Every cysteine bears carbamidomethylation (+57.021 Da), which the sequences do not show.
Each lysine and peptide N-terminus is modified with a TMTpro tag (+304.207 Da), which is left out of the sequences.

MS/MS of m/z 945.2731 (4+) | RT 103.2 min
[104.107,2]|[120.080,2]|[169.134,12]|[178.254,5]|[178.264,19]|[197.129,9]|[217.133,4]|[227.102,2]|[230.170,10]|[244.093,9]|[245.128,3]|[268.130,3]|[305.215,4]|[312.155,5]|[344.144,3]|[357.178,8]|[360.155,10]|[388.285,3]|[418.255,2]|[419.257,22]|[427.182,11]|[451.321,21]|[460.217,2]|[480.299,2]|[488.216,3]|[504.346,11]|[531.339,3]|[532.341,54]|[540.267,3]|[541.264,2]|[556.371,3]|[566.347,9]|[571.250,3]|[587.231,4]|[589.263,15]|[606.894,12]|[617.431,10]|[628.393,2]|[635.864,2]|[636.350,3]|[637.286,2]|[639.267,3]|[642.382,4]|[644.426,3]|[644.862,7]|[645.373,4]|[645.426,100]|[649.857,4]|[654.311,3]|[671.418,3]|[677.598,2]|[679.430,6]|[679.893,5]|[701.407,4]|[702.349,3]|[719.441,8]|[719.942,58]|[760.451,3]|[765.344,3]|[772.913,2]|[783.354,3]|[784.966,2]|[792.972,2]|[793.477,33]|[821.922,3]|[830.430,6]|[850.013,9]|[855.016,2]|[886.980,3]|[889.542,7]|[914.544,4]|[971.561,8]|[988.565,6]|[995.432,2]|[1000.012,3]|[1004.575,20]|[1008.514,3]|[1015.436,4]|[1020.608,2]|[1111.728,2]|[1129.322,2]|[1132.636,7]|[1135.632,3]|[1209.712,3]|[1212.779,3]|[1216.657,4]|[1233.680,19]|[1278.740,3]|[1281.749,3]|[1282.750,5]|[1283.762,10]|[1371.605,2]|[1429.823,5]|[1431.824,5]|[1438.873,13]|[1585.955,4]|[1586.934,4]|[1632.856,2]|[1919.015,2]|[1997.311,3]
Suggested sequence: NIIPFDQM[+15.9949]TIDDLNEIFPETKLDK
Confidence in the match: very likely, 90%
Elemental formula: C152[13C]21H276N32[15N]6O52S; Mass error: +7.0 ppm; Bond coverage: 17 of 23; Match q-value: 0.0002; From protein: ATP synthase peripheral stalk subunit d, mitochondrial (Atp5pd, Q9DCX2); Residues: 124-147; Measured neutral mass: 3777.063 Da; Residues whose order the peaks leave open: P4-F5, M8-L13
Annotation: 451.32 y1 | 566.35 y2 | 679.43 y3 | 1111.73 y4 | 556.37 y4++ | 1212.78 y5 | 606.89 y5++ | 671.42 y6++ | 1438.87 y7 | 719.94 y7++ | 480.30 y7+++ | 1585.96 y8 | 793.48 y8++ | 850.01 y9++ | 914.54 y10++ | 971.56 y11++ | 419.26 b1 | 532.34 b2 | 645.43 b3 | 889.54 b5 | 1004.58 b6 | 1132.64 b7 | 784.97 y8-NH3++ | 628.39 b3-NH3 | 504.35 a2 | 617.43 a3 | 217.13 int. PF-CO | 227.10 int. PE | 244.09 int. DQ | 245.13 int. PF | 344.14 int. IDD | 357.18 int. LNE | 360.16 int. PFD | 488.22 int. PFDQ | 760.45 int. PETK | 988.57 int. PETKLD | 120.08 imm. F | 305.22 cleaved tag

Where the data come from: Material from Mus musculus was analysed. Sample conditions: material: heart. The protease here was trypsin. Instrument: Orbitrap Fusion Lumos; fragmentation: HCD.